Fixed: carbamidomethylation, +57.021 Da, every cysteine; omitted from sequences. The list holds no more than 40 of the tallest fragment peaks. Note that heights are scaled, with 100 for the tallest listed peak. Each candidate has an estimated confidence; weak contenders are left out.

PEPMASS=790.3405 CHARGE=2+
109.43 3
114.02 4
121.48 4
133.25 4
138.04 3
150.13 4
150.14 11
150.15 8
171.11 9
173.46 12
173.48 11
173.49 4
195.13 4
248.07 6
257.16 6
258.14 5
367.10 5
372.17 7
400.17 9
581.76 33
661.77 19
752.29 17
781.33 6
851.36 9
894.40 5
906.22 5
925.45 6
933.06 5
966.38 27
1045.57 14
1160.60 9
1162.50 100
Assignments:
- 171.11: b2
- 248.07: int. SC
- 258.14: b3
- 400.17: b4-H2O
- 581.76: y10++
- 661.77: y11++
- 752.29: y6
- 781.33: precursor-H2O++
- 851.36: y7
- 966.38: y8
- 1162.50: y10
Match: VASCPVN[Deamidated]VCQSDDK [90%]
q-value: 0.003
Protein match: Reticulon-like protein (rtn1, B6JZ25)
Precursor neutral mass: 1578.666 Da
Order not fixed by the main ion series: V1-A2, P5-V6, C9-K14

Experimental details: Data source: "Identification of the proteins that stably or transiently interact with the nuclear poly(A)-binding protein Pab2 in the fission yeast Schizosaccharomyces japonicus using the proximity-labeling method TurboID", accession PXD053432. Species: Schizosaccharomyces japonicus. The sample: material: vegetative cells; genotype: parental strain (untagged); treatment: no bait (parental control); extract: streptavidin enrichment of biotinylated proteins. Proteins were proteolysed with trypsin. The instrument in this experiment was Orbitrap Fusion; ions were fragmented by HCD.